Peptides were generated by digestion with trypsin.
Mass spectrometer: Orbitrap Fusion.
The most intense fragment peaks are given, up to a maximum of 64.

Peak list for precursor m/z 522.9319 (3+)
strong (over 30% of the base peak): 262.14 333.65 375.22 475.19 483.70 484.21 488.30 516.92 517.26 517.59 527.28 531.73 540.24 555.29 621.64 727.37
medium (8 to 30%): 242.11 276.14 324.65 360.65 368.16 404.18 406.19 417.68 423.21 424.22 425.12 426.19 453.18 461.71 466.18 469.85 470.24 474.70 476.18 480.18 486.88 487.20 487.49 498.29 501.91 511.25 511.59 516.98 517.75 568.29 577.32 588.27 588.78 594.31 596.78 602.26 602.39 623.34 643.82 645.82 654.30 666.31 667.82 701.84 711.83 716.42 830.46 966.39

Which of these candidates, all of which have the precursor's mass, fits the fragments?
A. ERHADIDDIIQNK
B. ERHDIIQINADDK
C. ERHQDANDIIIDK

C. Matches among the b and y ions: 1 for A, 2 for B and 14 for C.

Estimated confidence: confident, 99%
Explained peaks:
ion	m/z
y2	262.14
b4^2+	276.14
b5-H2O^2+	324.65
b5^2+	333.65
b6-NH3^2+	360.65
y3	375.22
b7-NH3^2+	417.68
b3	423.21
b7^2+	426.19
b8-H2O^2+	474.70
b8-NH3^2+	475.19
b8^2+	483.70
y4	488.30
p-H2O^3+	516.92
p-NH3^3+	517.26
b9-NH3^2+	531.73
b9^2+	540.24
b10-NH3^2+	588.27
b10^2+	596.78
b5	666.31
b12-H2O^2+	701.84
y6	716.42
y7	830.46
b8	966.39